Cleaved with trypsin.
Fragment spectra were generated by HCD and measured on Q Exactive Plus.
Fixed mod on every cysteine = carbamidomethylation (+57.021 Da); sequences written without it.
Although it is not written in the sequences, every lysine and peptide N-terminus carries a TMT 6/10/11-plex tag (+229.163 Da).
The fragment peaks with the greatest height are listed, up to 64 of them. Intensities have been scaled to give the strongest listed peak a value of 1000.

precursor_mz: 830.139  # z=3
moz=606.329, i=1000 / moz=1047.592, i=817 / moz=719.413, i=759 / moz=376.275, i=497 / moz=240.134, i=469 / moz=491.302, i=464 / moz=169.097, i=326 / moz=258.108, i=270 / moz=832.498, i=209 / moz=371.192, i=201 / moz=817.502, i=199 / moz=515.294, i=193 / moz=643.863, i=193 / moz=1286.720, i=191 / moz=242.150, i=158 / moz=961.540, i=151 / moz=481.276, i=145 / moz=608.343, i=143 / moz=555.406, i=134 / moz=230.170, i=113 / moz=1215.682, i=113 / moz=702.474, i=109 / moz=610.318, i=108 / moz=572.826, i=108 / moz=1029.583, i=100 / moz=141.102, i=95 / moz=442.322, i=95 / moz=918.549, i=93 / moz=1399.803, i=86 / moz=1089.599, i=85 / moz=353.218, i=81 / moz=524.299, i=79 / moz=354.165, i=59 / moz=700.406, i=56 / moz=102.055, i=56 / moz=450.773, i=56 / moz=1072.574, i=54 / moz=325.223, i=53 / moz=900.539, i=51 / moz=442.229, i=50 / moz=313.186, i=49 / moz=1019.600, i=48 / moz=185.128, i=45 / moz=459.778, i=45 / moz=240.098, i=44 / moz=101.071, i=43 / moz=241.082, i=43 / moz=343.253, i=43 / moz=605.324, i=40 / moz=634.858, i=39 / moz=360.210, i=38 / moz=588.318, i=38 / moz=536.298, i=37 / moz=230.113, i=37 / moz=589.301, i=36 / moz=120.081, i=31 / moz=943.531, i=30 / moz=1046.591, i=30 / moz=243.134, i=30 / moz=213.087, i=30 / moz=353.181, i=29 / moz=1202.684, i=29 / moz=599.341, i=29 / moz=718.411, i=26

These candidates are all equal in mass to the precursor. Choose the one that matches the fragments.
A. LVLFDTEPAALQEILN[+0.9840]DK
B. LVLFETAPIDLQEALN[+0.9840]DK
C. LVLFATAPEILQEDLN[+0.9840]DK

LVLFDTEPAALQEILN[+0.9840]DK, choice A. Compare the matched b and y ions: 20 for A, 9 for B and 9 for C.

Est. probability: 0.99
Peak labels:
immonium Q: 101.07
immonium E: 102.06
immonium F: 120.08
int. PA-CO: 141.10
int. PA: 169.10
int. AL: 185.13
int. QE-CO: 230.11
whole tag: 230.17
int. QE-H2O: 240.10
int. PAA: 240.13
int. LQ: 242.15
int. EI: 243.13
int. QE: 258.11
int. ALQ: 313.19
b1: 343.25
int. LQE-H2O: 353.18
int. PAAL: 353.22
y4(2+): 360.21
int. LQE: 371.19
y1: 376.28
int. ALQE: 442.23
b2: 442.32
y6(2+): 481.28
y2: 491.30
y7-H2O(2+): 536.30
b3: 555.41
y3-H2O: 588.32
y3-NH3: 589.30
y3: 606.33
int. PAALQE: 610.32
b4: 702.47
y4: 719.41
b5: 817.50
y5: 832.50
b6-H2O: 900.54
b6: 918.55
y6-H2O: 943.53
y6: 961.54
a7: 1019.60
b7-H2O: 1029.58
b7: 1047.59
y7-NH3: 1072.57
y7: 1089.60
y8: 1202.68
b9: 1215.68
b10: 1286.72
b11: 1399.80